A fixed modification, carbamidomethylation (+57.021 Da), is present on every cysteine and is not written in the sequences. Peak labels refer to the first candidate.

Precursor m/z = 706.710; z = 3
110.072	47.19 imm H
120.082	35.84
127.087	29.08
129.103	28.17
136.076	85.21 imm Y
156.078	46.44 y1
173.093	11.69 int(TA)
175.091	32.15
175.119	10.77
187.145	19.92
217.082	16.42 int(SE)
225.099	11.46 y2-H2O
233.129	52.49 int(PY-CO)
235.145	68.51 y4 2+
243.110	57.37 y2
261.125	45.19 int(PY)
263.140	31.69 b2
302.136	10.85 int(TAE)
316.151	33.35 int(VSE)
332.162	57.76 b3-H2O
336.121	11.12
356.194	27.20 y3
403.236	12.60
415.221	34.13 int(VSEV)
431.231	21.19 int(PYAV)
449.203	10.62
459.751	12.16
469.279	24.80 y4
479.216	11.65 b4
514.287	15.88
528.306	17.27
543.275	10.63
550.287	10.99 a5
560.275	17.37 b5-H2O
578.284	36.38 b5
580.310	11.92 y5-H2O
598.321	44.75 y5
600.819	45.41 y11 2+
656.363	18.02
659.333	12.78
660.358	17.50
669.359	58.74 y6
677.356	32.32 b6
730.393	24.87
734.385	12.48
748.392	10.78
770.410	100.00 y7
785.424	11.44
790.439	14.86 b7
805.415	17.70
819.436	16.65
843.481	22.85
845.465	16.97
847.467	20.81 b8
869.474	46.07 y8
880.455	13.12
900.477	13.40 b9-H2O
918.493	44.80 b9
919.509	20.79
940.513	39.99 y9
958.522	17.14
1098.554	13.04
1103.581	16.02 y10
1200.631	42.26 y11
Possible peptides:
* YVSEVVIGAPYAVTAELLSH: 99%
Modified residues: none
Calculated monoisotopic mass: 2117.1045 Da
Share of listed intensity explained: 72%
Bond coverage: 17 of 19
Taxon: Homo sapiens
Precursor neutral mass: 2117.108 Da
Residues whose order the peaks leave open: Y1-V2, S3-E4

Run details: Organism of origin: Homo sapiens. How were the ions fragmented? By HCD.